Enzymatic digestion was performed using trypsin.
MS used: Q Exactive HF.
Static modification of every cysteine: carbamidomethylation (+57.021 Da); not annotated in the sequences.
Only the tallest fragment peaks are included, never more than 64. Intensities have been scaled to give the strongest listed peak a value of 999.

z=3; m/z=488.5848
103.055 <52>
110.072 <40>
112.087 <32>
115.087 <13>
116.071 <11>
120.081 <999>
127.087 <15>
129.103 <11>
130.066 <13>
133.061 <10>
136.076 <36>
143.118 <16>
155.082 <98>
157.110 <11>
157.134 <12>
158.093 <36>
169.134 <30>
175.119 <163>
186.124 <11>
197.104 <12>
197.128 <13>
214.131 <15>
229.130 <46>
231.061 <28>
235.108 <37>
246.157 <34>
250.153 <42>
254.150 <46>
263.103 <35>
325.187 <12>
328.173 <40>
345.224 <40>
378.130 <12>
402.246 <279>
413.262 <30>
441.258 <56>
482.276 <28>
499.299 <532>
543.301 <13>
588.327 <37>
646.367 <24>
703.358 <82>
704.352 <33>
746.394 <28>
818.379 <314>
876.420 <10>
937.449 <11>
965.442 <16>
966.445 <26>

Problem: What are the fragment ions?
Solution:
175.119 → y1
246.157 → y2
345.224 → y3
402.246 → y4
499.299 → y5
250.153 → y5++
646.367 → y6
876.420 → y8
214.131 → b2
328.173 → b3
441.258 → b4
588.327 → b5
703.358 → b6
818.379 → b7
965.442 → b8
157.110 → y1-H2O
158.093 → y1-NH3
229.130 → y2-NH3
482.276 → y5-NH3
197.104 → b2-NH3
413.262 → a4
937.449 → a8
127.087 → int(PG-CO)
155.082 → int(PG)
231.061 → int(DD)
235.108 → int(FD-CO)
254.150 → int(PGV)
263.103 → int(FD)
325.187 → int(PGVA)
378.130 → int(FDD)
112.087 → imm. R-NH3
120.081 → imm. F

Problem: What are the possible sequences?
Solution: GRNLFDDFPGVAR
Est. probability: 99%